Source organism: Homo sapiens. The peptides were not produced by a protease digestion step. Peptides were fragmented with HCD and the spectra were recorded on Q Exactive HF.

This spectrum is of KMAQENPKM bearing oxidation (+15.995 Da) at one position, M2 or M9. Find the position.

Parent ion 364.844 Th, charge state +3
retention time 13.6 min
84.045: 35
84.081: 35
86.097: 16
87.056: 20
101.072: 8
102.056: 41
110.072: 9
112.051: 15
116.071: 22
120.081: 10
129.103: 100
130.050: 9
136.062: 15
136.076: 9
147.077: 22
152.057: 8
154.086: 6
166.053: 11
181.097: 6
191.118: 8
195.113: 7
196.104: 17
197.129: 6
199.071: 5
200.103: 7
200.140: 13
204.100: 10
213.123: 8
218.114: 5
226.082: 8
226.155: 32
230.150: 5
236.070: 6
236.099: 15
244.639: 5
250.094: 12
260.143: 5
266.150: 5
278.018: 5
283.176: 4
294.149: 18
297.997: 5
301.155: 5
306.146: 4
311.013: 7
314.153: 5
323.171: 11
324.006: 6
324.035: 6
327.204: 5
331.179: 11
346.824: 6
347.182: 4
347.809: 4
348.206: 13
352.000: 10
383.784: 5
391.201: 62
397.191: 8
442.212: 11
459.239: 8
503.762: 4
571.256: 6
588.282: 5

Assigned site M9: KMAQENPKM[Oxidation]. When tested against y(3) 2+ at 196.104, y(2) at 294.149 and y(3) at 391.201, the placement at M9 holds and the placement at M2 does not.

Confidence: 99%
Labelled peaks: y(1) at 166.053; y(2) at 294.149; y(3) at 391.201; y(3) 2+ at 196.104; b(2) at 260.143; b(3) at 331.179; b(4) at 459.239; b(5) at 588.282; y(2)-CH4SO at 230.150; y(3)-CH4SO at 327.204; b(3)-NH3 at 314.153; b(4)-NH3 at 442.212; b(5)-NH3 at 571.256; immonium E-H2O at 84.045; immonium K-NH3 at 84.081; immonium N at 87.056; immonium Q at 101.072; immonium E at 102.056